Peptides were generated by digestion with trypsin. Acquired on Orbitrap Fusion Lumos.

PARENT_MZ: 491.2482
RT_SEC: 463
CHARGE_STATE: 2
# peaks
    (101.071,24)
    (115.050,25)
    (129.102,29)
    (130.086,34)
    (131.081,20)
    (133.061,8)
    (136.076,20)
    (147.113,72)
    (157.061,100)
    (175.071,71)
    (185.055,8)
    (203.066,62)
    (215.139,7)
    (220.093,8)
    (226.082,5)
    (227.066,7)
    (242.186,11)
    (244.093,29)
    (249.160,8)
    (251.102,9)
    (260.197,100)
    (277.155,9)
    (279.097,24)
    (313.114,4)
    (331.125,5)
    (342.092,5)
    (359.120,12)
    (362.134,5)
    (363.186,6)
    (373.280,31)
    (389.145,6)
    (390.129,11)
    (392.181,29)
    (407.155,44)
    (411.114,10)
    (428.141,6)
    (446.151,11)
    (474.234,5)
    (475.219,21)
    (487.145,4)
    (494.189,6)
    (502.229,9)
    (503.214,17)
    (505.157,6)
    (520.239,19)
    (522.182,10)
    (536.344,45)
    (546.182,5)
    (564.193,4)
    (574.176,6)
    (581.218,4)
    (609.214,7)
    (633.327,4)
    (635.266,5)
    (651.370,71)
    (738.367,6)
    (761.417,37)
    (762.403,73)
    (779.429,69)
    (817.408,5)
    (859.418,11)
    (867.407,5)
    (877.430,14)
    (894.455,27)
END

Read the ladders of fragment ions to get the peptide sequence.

From precursor m/z 491.2482 and charge 2+, the neutral mass comes to 980.482 Da.

Series: y; read from: C-terminus; start: water plus a proton (19.018):
y1 147.113: +128.095 = K
y2 260.197: +113.084 = L/I
y3 373.280: +113.083 = L/I
y4 536.344: +163.064 = Y
y5 651.370: +115.026 = D
y6 779.429: +128.059 = Q
y7 894.455: +115.026 = D
Gap between the last y ion and the whole peptide (MH+): 87.03 = S

Beginning at a proton (1.007), read the b ions from the N-terminus:
b2 203.066: +202.059 = possibly A + M, or D + S (order not shown)
b3 331.125: +128.059 = Q
b4 446.151: +115.026 = D
b5 609.214: +163.063 = Y
MH+ minus water minus the last b ion: 354.26 = a gap (residues unknown)

The peptide in the match is SDQDYILK, at 980.481 Da by calculation. Caveat: nothing in these steps tells L from I.

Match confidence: high, 99%
Assignments: 101.071 = immonium Q, 129.102 = y1-H2O, 130.086 = y1-NH3, 136.076 = immonium Y, 147.113 = y1, 175.071 = a2, 185.055 = b2-H2O, 203.066 = b2, 242.186 = y2-H2O, 244.093 = internal DQ, 249.160 = internal YI-CO, 251.102 = internal DY-CO, 260.197 = y2, 277.155 = internal YI, 279.097 = internal DY, 313.114 = b3-H2O, 331.125 = b3, 359.120 = internal DQD, 373.280 = y3, 392.181 = internal DYI, 407.155 = internal QDY, 428.141 = b4-H2O, 446.151 = b4, 520.239 = internal QDYI, 522.182 = internal DQDY, 536.344 = y4, 581.218 = a5, 609.214 = b5, 651.370 = y5, 761.417 = y6-H2O, 762.403 = y6-NH3, 779.429 = y6, 877.430 = y7-NH3, 894.455 = y7